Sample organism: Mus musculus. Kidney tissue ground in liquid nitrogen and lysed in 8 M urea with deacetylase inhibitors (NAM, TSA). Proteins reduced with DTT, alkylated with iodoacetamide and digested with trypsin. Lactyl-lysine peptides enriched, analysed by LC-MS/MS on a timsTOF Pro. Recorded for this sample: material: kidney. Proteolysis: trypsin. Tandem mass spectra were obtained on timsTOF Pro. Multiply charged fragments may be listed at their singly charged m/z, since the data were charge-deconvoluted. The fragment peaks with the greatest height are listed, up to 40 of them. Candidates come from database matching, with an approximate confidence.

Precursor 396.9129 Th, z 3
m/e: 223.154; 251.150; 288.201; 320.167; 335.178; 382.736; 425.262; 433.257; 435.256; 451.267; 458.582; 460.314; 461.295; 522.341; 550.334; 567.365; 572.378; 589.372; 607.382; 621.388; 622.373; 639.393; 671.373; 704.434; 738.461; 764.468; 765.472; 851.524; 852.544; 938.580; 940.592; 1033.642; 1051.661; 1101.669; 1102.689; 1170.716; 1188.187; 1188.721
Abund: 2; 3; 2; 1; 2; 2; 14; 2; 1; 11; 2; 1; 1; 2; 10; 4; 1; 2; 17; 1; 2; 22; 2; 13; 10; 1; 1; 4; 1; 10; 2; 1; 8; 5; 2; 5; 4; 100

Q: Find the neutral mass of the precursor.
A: The neutral mass is 1187.717 Da, from (m/z − 1.00728) × 3.

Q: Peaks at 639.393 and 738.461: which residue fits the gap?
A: With a residue mass of 99.068, valine (V) matches the gap of 99.068.

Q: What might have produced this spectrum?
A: {"HISIVK(hib)HLR": "probable, 90%"}

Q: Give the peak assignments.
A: 288.201 y2, 425.262 y3, 639.393 y4, 738.461 y5, 938.580 y7, 1051.661 y8, 251.150 b2, 451.267 b4, 550.334 b5, 764.468 b6, 382.736 b6++, 622.373 y4-NH3, 1033.642 y8-H2O, 433.257 b4-H2O, 223.154 a2, 522.341 a5, 1188.721 precursor

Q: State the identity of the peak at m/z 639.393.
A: m/z 639.393, ion y4, the last 4 residues (KHLR), charge 1+.

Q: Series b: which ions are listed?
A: b2, b4, b5 and b6.

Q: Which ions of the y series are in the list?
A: y2, y3, y4, y5, y7 and y8.